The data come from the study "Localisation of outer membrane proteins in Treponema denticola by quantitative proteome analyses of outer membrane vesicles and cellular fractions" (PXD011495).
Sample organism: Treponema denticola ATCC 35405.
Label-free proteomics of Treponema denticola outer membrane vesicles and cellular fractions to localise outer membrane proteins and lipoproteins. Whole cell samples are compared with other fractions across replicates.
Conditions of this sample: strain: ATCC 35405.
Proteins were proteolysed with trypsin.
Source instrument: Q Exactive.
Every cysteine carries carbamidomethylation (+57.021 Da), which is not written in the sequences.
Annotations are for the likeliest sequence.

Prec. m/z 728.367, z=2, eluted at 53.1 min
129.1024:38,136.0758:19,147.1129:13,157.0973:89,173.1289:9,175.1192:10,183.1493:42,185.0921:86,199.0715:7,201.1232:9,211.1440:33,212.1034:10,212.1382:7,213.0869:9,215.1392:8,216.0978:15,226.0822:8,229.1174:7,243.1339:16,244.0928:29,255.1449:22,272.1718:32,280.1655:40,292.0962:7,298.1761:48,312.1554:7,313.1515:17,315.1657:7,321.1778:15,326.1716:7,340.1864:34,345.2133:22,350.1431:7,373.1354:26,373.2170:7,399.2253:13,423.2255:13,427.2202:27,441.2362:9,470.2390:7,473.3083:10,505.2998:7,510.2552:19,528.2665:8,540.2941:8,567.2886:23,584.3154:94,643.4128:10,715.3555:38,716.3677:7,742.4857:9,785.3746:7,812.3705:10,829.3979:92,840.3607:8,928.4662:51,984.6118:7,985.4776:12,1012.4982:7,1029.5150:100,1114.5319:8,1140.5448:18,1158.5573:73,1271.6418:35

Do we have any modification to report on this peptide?
No, there is none to report.

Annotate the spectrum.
[(175.1192, "y1"), (272.1718, "y2"), (373.2170, "y3"), (584.3154, "y5"), (715.3555, "y6"), (829.3979, "y7"), (928.4662, "y8"), (1029.5150, "y9"), (1158.5573, "y10"), (1271.6418, "y11"), (185.0921, "b2"), (298.1761, "b3"), (427.2202, "b4"), (528.2665, "b5"), (255.1449, "y2-NH3"), (470.2390, "y4-NH3"), (567.2886, "y5-NH3"), (812.3705, "y7-NH3"), (1140.5448, "y10-H2O"), (280.1655, "b3-H2O"), (510.2552, "b5-H2O"), (157.0973, "a2"), (399.2253, "a4"), (173.1289, "int. TV-CO"), (183.1493, "int. PL-CO"), (201.1232, "int. TV"), (211.1440, "int. PL"), (212.1034, "int. PN"), (215.1392, "int. LE-CO"), (216.0978, "int. NT"), (243.1339, "int. LE"), (313.1515, "int. PNT"), (315.1657, "int. TVN"), (340.1864, "int. PLE"), (441.2362, "int. PLET")]

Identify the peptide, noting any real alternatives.
SPLETVNMPNTPR
Assignment confidence: 0.99